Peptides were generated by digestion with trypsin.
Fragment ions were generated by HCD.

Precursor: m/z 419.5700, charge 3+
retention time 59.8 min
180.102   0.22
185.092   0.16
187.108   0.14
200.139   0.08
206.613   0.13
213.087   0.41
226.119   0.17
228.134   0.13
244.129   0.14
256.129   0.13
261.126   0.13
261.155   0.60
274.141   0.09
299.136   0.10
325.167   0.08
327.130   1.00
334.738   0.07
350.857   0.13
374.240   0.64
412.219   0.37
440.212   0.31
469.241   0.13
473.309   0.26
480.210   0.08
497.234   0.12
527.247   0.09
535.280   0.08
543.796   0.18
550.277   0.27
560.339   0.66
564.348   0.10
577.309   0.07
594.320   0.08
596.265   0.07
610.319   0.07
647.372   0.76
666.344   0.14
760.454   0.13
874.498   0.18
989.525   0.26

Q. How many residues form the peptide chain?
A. It contains 12 residues.

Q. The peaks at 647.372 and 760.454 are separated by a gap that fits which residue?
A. The peaks are 113.082 apart, matching leucine or isoleucine (L/I) with residue mass 113.084.

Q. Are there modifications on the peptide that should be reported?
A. No modification to report.

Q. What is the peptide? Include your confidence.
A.
1. GLPDNISSVLNK: near certain

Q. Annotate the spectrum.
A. 327.13 -> internal PDN, 647.37 -> y6, 560.34 -> y5, 374.24 -> y3, 261.16 -> y2, 213.09 -> internal PD, 440.21 -> internal LPDN, 989.53 -> y9, 473.31 -> y4, 874.50 -> y8, 543.80 -> y10(2+), 185.09 -> internal PD-28, 187.11 -> internal SV, 244.13 -> y2-17, 469.24 -> a5, 228.13 -> internal NI, 760.45 -> y7, 256.13 -> internal SSV-18, 497.23 -> b5, 274.14 -> internal SSV, 527.25 -> internal PDNIS, 480.21 -> b5-17, 200.14 -> internal NI-28, 535.28 -> y10-17(2+), 610.32 -> b6

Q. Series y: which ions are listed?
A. y2, y3, y4, y5, y6, y7, y8, y9 and y10.

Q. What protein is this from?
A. UTP--glucose-1-phosphate uridylyltransferase (UGP2, Q16851), residues 96 to 107.

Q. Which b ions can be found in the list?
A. b5 and b6.

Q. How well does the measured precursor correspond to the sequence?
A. The theoretical value, m/z 419.5663, yields a relative error of +8.7 ppm.